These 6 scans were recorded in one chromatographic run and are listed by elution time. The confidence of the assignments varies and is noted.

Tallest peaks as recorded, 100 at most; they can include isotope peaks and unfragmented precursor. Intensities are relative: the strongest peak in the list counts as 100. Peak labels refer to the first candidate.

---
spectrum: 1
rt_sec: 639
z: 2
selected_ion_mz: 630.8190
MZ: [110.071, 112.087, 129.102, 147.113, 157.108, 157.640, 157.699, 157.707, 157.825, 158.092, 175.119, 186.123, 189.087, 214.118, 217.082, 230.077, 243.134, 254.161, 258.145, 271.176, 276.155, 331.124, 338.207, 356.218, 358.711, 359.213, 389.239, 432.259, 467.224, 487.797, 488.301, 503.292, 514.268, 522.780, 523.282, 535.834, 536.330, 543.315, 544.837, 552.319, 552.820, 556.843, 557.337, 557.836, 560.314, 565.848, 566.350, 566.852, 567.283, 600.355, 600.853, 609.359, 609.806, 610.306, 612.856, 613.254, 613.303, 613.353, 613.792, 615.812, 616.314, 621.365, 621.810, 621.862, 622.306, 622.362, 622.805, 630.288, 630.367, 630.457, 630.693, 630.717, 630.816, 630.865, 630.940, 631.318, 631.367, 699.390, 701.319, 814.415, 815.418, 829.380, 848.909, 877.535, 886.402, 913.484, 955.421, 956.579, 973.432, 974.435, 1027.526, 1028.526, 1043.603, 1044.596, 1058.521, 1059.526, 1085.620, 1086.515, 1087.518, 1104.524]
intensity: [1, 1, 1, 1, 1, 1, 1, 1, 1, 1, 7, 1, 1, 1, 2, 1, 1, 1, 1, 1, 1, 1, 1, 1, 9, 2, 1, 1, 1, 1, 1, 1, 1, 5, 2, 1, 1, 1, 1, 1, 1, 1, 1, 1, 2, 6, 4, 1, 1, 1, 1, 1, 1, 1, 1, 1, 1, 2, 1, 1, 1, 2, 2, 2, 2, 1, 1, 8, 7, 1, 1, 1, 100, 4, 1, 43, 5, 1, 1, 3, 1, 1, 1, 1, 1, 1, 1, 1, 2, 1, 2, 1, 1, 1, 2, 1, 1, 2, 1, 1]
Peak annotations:
| m/z | ion |
|---|---|
| 112.087 | immonium R-NH3 |
| 157.108 | y1-H2O |
| 158.092 | y1-NH3 |
| 175.119 | y1 |
| 186.123 | NV-CO internal |
| 189.087 | a2 |
| 214.118 | NV internal |
| 217.082 | b2 |
| 258.145 | GSI internal |
| 271.176 | y2-NH3 |
| 331.124 | b3 |
| 358.711 | y7++ |
| 359.213 | y7++ 13C |
| 432.259 | y4 |
| 503.292 | y5 |
| 514.268 | y10-NH3++ |
| 522.780 | y10++ |
| 523.282 | y10++ 13C |
| 560.314 | y6 |
| 621.810 | precursor-H2O++ |
| 622.306 | precursor-NH3++ |
| 622.805 | precursor-NH3++ 13C |
| 630.816 | precursor++ |
| 631.318 | precursor++ 13C |
| 699.390 | y7-NH3 |
| 701.319 | b6 |
| 814.415 | y8-NH3 |
| 815.418 | y8-NH3 13C |
| 829.380 | b8 |
| 886.402 | b9 |
| 913.484 | y9-NH3 |
| 955.421 | b10-H2O |
| 973.432 | b10 |
| 974.435 | b10 13C |
| 1027.526 | y10-NH3 |
| 1028.526 | y10-NH3 13C |
| 1058.521 | a11 |
| 1059.526 | a11 13C |
| 1086.515 | b11 |
| 1087.518 | b11 13C |
Proposed peptides: {"SENVDRGAGSIR": 0.99}
Modified residues: none | Calculated mass: 1259.6218 Da | Source protein: ATPase inhibitor, mitochondrial (ATP5IF1, Q9UII2)

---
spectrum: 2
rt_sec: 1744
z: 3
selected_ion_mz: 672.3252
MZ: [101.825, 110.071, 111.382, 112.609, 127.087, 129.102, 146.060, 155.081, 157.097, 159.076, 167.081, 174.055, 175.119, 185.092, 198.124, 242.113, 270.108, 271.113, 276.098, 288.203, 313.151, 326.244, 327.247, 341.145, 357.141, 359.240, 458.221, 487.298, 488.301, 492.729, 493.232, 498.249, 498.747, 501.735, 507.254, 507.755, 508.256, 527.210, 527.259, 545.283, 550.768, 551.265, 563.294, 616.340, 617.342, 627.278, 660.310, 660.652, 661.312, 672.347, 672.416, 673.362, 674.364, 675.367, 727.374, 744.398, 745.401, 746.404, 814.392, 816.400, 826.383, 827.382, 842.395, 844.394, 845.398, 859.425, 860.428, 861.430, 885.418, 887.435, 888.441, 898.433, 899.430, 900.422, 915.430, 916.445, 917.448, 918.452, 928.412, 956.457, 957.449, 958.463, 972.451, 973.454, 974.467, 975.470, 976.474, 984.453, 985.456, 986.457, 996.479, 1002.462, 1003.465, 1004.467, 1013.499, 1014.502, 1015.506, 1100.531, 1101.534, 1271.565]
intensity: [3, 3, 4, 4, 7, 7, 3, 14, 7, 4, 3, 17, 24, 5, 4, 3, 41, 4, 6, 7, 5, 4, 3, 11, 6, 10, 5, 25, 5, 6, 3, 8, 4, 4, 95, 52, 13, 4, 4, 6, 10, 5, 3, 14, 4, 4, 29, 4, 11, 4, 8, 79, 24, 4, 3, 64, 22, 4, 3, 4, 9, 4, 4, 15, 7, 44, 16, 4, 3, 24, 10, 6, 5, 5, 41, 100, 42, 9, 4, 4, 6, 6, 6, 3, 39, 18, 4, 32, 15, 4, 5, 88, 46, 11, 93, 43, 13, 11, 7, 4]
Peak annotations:
| m/z | ion |
|---|---|
| 127.087 | PG-CO internal |
| 155.081 | PG internal |
| 157.097 | PS-CO internal |
| 159.076 | SA internal |
| 167.081 | PS-H2O internal |
| 175.119 | y1 |
| 185.092 | PS internal |
| 242.113 | SPG internal |
| 270.108 | PGD internal |
| 271.113 | PGD internal 13C |
| 276.098 | b2 |
| 288.203 | y2 |
| 313.151 | ASPG internal |
| 341.145 | PGDA internal |
| 357.141 | SPGD internal |
| 359.240 | y3 |
| 458.221 | b8++ |
| 487.298 | y4 |
| 488.301 | y4 13C |
| 492.729 | b9-H2O++ |
| 493.232 | b9-H2O++ 13C |
| 498.249 | y10-H2O++ |
| 498.747 | y10-H2O++ 13C |
| 501.735 | b9++ |
| 507.254 | y10++ |
| 507.755 | y10++ 13C |
| 508.256 | y10++ 13C2 |
| 527.210 | PGDAGE internal |
| 545.283 | b4 |
| 550.768 | y11++ |
| 551.265 | y11++ 13C |
| 616.340 | y5 |
| 617.342 | y5 13C |
| 627.278 | b12-H2O++ |
| 660.310 | b5 |
| 661.312 | b5 13C |
| 727.374 | y7-NH3 |
| 744.398 | y7 |
| 745.401 | y7 13C |
| 746.404 | y7 13C2 |
| 816.400 | a7 |
| 826.383 | b7-H2O |
| 827.382 | b7-H2O 13C |
| 842.395 | y8-NH3 |
| 844.394 | b7 |
| 845.398 | b7 13C |
| 859.425 | y8 |
| 860.428 | y8 13C |
| 861.430 | y8 13C2 |
| 887.435 | a8 |
| 888.441 | a8 13C |
| 898.433 | y9-H2O |
| 899.430 | y9-H2O 13C |
| 915.430 | b8 |
| 916.445 | y9 |
| 917.448 | y9 13C |
| 918.452 | y9 13C2 |
| 974.467 | a9 |
| 975.470 | a9 13C |
| 976.474 | a9 13C2 |
| 984.453 | b9-H2O |
| 985.456 | b9-H2O 13C |
| 986.457 | b9-H2O 13C2 |
| 996.479 | y10-NH3 |
| 1002.462 | b9 |
| 1003.465 | b9 13C |
| 1004.467 | b9 13C2 |
| 1013.499 | y10 |
| 1014.502 | y10 13C |
| 1015.506 | y10 13C2 |
| 1100.531 | y11 |
| 1101.534 | y11 13C |
| 1271.565 | b12 |
Proposed peptides: {"GW(diox)LRDPSASPGDAGEQAIR": 0.85}
Modified residues: dioxidation on W2 | Calculated mass: 2013.9504 Da | Source protein: Vinculin (VCL, P18206)

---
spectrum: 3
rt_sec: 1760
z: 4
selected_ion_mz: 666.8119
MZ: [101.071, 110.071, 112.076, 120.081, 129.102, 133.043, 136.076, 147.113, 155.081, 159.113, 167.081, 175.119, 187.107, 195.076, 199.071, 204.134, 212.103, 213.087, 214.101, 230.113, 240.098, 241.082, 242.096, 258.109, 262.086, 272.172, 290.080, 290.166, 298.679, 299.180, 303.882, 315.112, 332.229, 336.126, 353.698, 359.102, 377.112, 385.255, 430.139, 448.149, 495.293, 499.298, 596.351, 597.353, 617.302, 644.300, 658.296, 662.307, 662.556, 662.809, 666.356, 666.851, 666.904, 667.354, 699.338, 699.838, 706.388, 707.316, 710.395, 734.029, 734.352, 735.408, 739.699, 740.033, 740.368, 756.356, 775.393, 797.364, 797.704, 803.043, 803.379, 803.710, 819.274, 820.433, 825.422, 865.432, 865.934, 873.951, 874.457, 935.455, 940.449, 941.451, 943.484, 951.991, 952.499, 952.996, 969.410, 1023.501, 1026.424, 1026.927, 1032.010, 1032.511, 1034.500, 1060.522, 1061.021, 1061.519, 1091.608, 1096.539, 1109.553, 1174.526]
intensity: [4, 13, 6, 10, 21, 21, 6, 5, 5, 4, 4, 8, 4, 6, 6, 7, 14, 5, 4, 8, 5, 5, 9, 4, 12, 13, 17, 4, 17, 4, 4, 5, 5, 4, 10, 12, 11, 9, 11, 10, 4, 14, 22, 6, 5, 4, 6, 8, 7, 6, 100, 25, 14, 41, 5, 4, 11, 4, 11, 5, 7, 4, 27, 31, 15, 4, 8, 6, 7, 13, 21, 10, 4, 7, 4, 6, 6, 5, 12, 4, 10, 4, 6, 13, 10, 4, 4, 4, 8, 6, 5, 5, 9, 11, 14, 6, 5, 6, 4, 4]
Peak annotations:
| m/z | ion |
|---|---|
| 101.071 | immonium Q |
| 129.102 | y1-H2O |
| 133.043 | a1 |
| 136.076 | immonium Y |
| 147.113 | y1 |
| 187.107 | y2-NH3 |
| 204.134 | y2 |
| 262.086 | a2 |
| 290.080 | b2 |
| 315.112 | PGC(cam) internal |
| 332.229 | y3 |
| 353.698 | y6++ |
| 359.102 | b3-H2O |
| 377.112 | b3 |
| 430.139 | b4-H2O |
| 448.149 | b4 |
| 495.293 | y4 |
| 662.307 | precursor-H2O++++ |
| 662.556 | precursor-NH3++++ |
| 662.809 | precursor-NH3++++ 13C |
| 706.388 | y6 |
| 739.699 | y19+++ |
| 740.033 | y19+++ 13C |
| 740.368 | y19+++ 13C2 |
| 819.274 | b8 |
| 820.433 | y7 |
| 865.432 | y14-NH3++ |
| 865.934 | y14-NH3++ 13C |
| 873.951 | y14++ |
| 935.455 | y8 |
| 943.484 | y16-NH3++ |
| 951.991 | y16++ |
| 952.499 | y16++ 13C |
| 952.996 | y16++ 13C2 |
| 1023.501 | y17-NH3++ |
| 1032.010 | y17++ |
| 1032.511 | y17++ 13C |
| 1060.522 | y18++ |
| 1061.021 | y18++ 13C |
| 1061.519 | y18++ 13C2 |
Proposed peptides: {"C(cam)ESAPGC(cam)GVW(diox)QRPVIDNPNYKGK": 0.80}

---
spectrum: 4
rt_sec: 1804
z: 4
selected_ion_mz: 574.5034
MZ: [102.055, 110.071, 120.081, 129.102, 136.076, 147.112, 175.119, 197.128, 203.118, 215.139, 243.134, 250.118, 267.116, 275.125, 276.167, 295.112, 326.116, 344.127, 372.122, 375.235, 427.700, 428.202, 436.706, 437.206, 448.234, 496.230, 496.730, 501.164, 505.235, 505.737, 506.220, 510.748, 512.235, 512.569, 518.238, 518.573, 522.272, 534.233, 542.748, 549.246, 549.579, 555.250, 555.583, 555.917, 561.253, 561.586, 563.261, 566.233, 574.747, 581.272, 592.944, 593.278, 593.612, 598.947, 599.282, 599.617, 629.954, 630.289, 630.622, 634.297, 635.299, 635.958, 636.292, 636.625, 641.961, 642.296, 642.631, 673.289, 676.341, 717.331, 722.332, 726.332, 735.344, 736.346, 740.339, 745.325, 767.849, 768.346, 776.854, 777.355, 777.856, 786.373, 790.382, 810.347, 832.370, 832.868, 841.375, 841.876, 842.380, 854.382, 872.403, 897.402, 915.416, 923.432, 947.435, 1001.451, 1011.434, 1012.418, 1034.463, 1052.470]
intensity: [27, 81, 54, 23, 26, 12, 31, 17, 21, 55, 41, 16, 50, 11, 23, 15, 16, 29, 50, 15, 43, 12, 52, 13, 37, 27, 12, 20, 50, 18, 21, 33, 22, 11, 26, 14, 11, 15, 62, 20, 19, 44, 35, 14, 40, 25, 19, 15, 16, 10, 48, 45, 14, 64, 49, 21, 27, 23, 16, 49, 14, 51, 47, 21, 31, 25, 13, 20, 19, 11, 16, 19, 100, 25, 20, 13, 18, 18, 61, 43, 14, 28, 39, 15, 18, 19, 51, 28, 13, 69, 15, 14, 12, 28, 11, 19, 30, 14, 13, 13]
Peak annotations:
| m/z | ion |
|---|---|
| 102.055 | immonium E |
| 110.071 | immonium H |
| 175.119 | y1 |
| 215.139 | LE-CO internal |
| 243.134 | LE internal |
| 275.125 | HH internal |
| 344.127 | a3 |
| 372.122 | b3 |
| 427.700 | y7-H2O++ |
| 428.202 | y7-H2O++ 13C |
| 436.706 | y7++ |
| 437.206 | y7++ 13C |
| 448.234 | y3 |
| 496.230 | y8-H2O++ |
| 496.730 | y8-H2O++ 13C |
| 501.164 | b4 |
| 505.235 | y8++ |
| 505.737 | y8++ 13C |
| 518.238 | y13+++ |
| 518.573 | y13+++ 13C |
| 561.253 | y14+++ |
| 561.586 | y14+++ 13C |
| 563.261 | y4 |
| 598.947 | y15+++ |
| 599.282 | y15+++ 13C |
| 599.617 | y15+++ 13C2 |
| 634.297 | y5 |
| 635.299 | y5 13C |
| 641.961 | y16+++ |
| 642.296 | y16+++ 13C |
| 642.631 | y16+++ 13C2 |
| 717.331 | y6-H2O |
| 726.332 | y12++ |
| 735.344 | y6 |
| 736.346 | y6 13C |
| 767.849 | y13-H2O++ |
| 768.346 | y13-NH3++ |
| 776.854 | y13++ |
| 777.355 | y13++ 13C |
| 777.856 | y13++ 13C2 |
| 832.370 | y14-H2O++ |
| 832.868 | y14-H2O++ 13C |
| 841.375 | y14++ |
| 841.876 | y14++ 13C |
| 842.380 | y14++ 13C2 |
| 872.403 | y7 |
Proposed peptides: {"C(pyrocam)DLELETNGRDHHTADLC(cam)R": 0.75}

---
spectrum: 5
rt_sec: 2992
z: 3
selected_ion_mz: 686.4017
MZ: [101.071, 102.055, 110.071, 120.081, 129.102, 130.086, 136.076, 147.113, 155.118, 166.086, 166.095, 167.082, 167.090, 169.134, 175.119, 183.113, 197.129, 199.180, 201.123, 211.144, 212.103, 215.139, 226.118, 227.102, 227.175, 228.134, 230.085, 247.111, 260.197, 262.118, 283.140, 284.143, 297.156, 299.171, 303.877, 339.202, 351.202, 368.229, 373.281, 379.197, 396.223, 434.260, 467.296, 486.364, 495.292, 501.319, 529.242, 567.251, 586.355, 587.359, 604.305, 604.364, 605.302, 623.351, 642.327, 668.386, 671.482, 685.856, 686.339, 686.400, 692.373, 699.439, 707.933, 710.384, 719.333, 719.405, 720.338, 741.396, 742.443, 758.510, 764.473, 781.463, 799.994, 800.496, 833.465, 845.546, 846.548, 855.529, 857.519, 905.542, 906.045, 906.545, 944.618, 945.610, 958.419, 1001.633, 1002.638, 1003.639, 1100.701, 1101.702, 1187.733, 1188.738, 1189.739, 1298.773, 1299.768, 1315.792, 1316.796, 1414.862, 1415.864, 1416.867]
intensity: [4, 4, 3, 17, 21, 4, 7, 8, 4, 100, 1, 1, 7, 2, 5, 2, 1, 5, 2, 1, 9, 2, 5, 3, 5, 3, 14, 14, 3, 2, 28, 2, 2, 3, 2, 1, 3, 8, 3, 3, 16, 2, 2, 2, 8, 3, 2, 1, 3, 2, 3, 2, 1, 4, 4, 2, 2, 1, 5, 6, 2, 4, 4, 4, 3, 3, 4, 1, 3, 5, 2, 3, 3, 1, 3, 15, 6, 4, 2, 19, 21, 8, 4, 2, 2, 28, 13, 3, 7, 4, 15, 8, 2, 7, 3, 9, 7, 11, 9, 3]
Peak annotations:
| m/z | ion |
|---|---|
| 101.071 | immonium Q |
| 129.102 | y1-H2O |
| 130.086 | y1-NH3 |
| 147.113 | y1 |
| 183.113 | b2-CH4SO |
| 247.111 | b2 |
| 260.197 | y2 |
| 283.140 | PNA internal |
| 284.143 | PNA internal 13C |
| 299.171 | NAI internal |
| 373.281 | y3 |
| 396.223 | PNAI internal |
| 486.364 | y4 |
| 495.292 | PNAIV internal |
| 501.319 | y10++ |
| 529.242 | b5 |
| 623.351 | PNAIVQ internal |
| 642.327 | b6 |
| 671.482 | y6 |
| 707.933 | y14++ |
| 741.396 | b7 |
| 758.510 | y7 |
| 764.473 | y15++ |
| 799.994 | y16++ |
| 800.496 | y16++ 13C |
| 845.546 | y8 |
| 846.548 | y8 13C |
| 905.542 | y18++ |
| 906.045 | y18++ 13C |
| 906.545 | y18++ 13C2 |
| 944.618 | y9 |
| 1001.633 | y10 |
| 1002.638 | y10 13C |
| 1003.639 | y10 13C2 |
| 1100.701 | y11 |
| 1101.702 | y11 13C |
| 1187.733 | y12 |
| 1188.738 | y12 13C |
| 1189.739 | y12 13C2 |
| 1298.773 | y13-NH3 |
| 1299.768 | y13-NH3 13C |
| 1315.792 | y13 |
| 1316.796 | y13 13C |
| 1414.862 | y14 |
| 1415.864 | y14 13C |
| 1416.867 | y14 13C2 |
Proposed peptides: {"VM(ox)PNAIVQSVGVSSGKLLIK with an M+1 precursor": 0.99}
Modified residues: oxidation on M2 | Calculated mass: 2055.1762 Da | Source protein: Apoptosis-inducing factor 1, mitochondrial (AIFM1, O95831)

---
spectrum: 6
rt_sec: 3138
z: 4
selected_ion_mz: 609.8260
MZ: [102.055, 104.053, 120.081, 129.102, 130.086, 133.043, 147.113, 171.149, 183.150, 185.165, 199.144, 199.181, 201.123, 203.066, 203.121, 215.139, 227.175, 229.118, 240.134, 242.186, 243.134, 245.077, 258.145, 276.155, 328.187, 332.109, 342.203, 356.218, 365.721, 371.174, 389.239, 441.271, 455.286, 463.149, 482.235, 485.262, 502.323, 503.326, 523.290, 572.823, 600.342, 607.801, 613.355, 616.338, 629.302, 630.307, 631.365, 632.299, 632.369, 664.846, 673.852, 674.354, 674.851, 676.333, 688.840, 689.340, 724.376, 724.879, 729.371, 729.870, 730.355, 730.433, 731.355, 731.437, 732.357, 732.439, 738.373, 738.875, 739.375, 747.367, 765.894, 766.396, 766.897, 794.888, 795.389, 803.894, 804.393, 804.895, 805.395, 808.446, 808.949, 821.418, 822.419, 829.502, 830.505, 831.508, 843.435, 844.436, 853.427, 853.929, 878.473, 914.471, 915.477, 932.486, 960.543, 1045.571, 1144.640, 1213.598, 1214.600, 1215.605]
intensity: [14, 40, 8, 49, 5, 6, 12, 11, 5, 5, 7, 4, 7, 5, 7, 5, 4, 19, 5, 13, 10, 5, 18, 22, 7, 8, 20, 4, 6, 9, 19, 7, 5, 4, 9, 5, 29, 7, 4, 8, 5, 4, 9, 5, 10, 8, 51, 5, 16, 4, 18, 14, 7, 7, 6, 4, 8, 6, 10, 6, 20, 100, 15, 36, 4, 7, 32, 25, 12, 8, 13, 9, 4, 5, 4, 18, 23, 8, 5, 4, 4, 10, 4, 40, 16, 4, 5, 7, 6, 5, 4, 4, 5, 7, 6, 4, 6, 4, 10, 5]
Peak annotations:
| m/z | ion |
|---|---|
| 102.055 | immonium E |
| 104.053 | immonium M |
| 129.102 | y1-H2O |
| 130.086 | y1-NH3 |
| 147.113 | y1 |
| 171.149 | VV-CO internal |
| 199.144 | VV internal |
| 199.181 | LI-CO internal |
| 201.123 | VE-CO internal |
| 203.066 | SD internal |
| 215.139 | EL-CO internal |
| 227.175 | LI internal |
| 229.118 | VE internal |
| 242.186 | b2 |
| 243.134 | EL internal |
| 245.077 | DE internal |
| 258.145 | y2-H2O |
| 276.155 | y2 |
| 328.187 | VVE internal |
| 332.109 | SDE internal |
| 342.203 | VEL internal |
| 356.218 | ELI internal |
| 365.721 | y6++ |
| 389.239 | y3 |
| 441.271 | VVEL internal |
| 455.286 | VELI internal |
| 463.149 | SDEM internal |
| 485.262 | ELIE internal |
| 502.323 | y4 |
| 503.326 | y4 13C |
| 523.290 | b10++ |
| 572.823 | b11++ |
| 613.355 | y5-H2O |
| 616.338 | b12++ |
| 631.365 | y5 |
| 632.369 | y5 13C |
| 664.846 | b13-H2O++ |
| 673.852 | b13++ |
| 674.354 | b13++ 13C |
| 674.851 | b13++ 13C2 |
| 676.333 | b6 |
| 730.433 | y6 |
| 731.437 | y6 13C |
| 732.439 | y6 13C2 |
| 738.373 | b14++ |
| 738.875 | b14++ 13C |
| 739.375 | b14++ 13C2 |
| 747.367 | b7 |
| 794.888 | b15-H2O++ |
| 795.389 | b15-H2O++ 13C |
| 803.894 | b15++ |
| 804.393 | b8 |
| 805.395 | b8 13C |
| 829.502 | y7 |
| 830.505 | y7 13C |
| 831.508 | y7 13C2 |
| 853.427 | b16++ |
| 853.929 | b16++ 13C |
| 914.471 | b9-H2O |
| 915.477 | b9-H2O 13C |
| 932.486 | b9 |
| 960.543 | y8 |
| 1045.571 | b10 |
| 1144.640 | b11 |
Proposed peptides: {"LKATM(ox)DAGKLVSDEMVVELIEK with an M+1 precursor": 0.99}
Modified residues: oxidation on M5 | Calculated mass: 2434.2699 Da | Source protein: Adenylate kinase 2, mitochondrial (AK2, P54819)

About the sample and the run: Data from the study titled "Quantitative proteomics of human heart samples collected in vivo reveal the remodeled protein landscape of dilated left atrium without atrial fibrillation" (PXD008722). Species sampled: Homo sapiens. Tissue homogenized, TCA precipitated, reduced/alkylated, Lys-C/trypsin in-solution digest, C18 SepPak desalting, high-pH reversed-phase prefractionation into 12 fractions; nano-LC C18 1 h gradient, Q Exactive HF, positive ESI, data-dependent Top12 HCD. The digesting enzyme was trypsin. MS2 fragmentation method: HCD.